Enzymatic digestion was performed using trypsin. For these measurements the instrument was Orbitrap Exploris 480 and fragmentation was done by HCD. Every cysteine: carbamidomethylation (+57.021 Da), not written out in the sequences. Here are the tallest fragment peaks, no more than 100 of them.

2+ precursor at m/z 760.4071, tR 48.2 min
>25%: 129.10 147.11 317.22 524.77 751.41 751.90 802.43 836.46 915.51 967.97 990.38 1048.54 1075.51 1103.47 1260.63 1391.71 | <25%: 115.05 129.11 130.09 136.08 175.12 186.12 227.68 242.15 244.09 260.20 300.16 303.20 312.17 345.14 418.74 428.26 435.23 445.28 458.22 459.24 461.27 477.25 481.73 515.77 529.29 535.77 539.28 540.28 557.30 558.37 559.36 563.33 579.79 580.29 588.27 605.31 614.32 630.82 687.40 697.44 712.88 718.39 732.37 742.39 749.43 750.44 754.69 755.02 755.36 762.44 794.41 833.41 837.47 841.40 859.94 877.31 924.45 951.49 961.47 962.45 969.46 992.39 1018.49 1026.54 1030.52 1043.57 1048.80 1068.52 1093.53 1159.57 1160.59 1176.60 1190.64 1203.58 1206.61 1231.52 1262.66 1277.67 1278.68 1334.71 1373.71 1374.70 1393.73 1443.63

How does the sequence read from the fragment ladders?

The precursor m/z of 760.4071 at charge 2+ translates to a neutral mass of 1518.800 Da.

y-ion series, C-terminus onward, starting at 19.018 (water plus a proton):
y1 147.11: +128.09 = K
y2 260.20: +113.09 = L/I
y3 317.22: +57.02 = G
y4 445.28: +128.06 = Q
y5 558.37: +113.09 = L/I
y6 687.40: +129.03 = E
y7 802.43: +115.03 = perhaps D
y8 915.51: +113.08 = L/I
y9 1043.57: +128.06 = Q
y10 1190.64: +147.07 = F
y11 1277.67: +87.03 = S
y12 1334.71: +57.04 = G
y13 1391.71: +57.00 = G
From the last y ion up to MH+: 128.10 = K

From a start of one proton (1.007), the b ions read from the N-terminal end:
b2 186.12: +185.11 = a mass that would fit G + K
b(n) 477.25: +291.13 = a mass that would fit Q + Y
b(n) 605.31: +128.06 = Q
b(n) 718.39: +113.08 = L/I
b(n) 833.41: +115.02 = perhaps D
b(n) 962.45: +129.04 = E
b(n) 1203.58: +241.13 = a mass that would fit L/I + Q
Whole peptide (MH+, less water) minus the last b ion: 298.22 = a stretch of undetermined residues

The steps fix KGGSFQL<gap 115.02>ELQGLK, where a mass stands for residues that they leave open. Mass does not tell L from I, so L stands for either.

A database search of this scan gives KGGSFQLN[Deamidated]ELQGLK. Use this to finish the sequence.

N[Deamidated] accounts for the 115.02 gap (calc. 115.027).
The peptide's calculated mass is 1518.804 Da.

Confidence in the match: 0.99
Annotated peaks: 147.11 y1 | 260.20 y2 | 317.22 y3 | 445.28 y4 | 558.37 y5 | 687.40 y6 | 802.43 y7 | 915.51 y8 | 1043.57 y9 | 1190.64 y10 | 1277.67 y11 | 1334.71 y12 | 1391.71 y13 | 186.12 b2 | 477.25 b5 | 605.31 b6 | 718.39 b7 | 833.41 b8 | 962.45 b9 | 481.73 b9++ | 1203.58 b11 | 1260.63 b12 | 630.82 b12++ | 1373.71 b13 | 129.10 y1-H2O | 130.09 y1-NH3 | 428.26 y4-NH3 | 1026.54 y9-NH3 | 1374.70 y13-NH3 | 312.17 b4-H2O | 459.24 b5-H2O | 588.27 b6-NH3 | 751.41 precursor-H2O++ | 751.90 precursor-NH3++ | 115.05 internal GG | 242.15 internal QL | 1278.68 y11 13C